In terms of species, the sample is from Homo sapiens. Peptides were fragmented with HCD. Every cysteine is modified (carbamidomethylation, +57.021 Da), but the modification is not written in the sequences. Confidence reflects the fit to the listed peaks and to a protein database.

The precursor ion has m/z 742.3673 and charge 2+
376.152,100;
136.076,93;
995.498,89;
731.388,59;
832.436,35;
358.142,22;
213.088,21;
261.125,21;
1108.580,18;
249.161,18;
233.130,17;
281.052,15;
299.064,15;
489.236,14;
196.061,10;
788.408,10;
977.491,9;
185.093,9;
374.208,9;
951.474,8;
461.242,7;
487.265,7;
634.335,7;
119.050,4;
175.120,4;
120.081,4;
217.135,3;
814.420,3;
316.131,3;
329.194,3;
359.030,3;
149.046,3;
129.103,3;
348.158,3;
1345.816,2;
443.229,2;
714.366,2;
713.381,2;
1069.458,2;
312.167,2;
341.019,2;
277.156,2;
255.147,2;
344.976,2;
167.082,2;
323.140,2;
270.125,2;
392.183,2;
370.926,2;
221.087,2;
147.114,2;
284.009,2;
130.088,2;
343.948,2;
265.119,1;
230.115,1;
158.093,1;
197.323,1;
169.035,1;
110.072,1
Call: DPYIYTPFGTGPR (almost certain)
PTMs: none
Elemental formula: C70H98N16O20
Precursor mass error: +3.9 ppm
Backbone bonds with an ion: 9 of 12
Protein match: Cytochrome P450 3A5 (CYP3A5, P20815)
Protein positions: 427-439
Precursor neutral mass: 1482.720 Da
Residues the ladder does not order: D1-P2, G9-T10, G11-P12
Fragment ions:
376.152  b3
136.076  imm. Y
995.498  y9
731.388  y7
832.436  y8
358.142  b3-18
213.088  b2
261.125  PY internal
1108.580  y10
249.161  YI-28 internal
233.130  PY-28 internal
489.236  b4
977.491  y9-18
185.093  a2
374.208  PYI internal
461.242  a4
487.265  y5
634.335  y6
175.120  y1
120.081  imm. F
814.420  y8-18
329.194  y3
348.158  a3
714.366  y7-17
713.381  y7-18
312.167  y3-17
277.156  YI internal
255.147  y2-17
265.119  YT internal
158.093  y1-17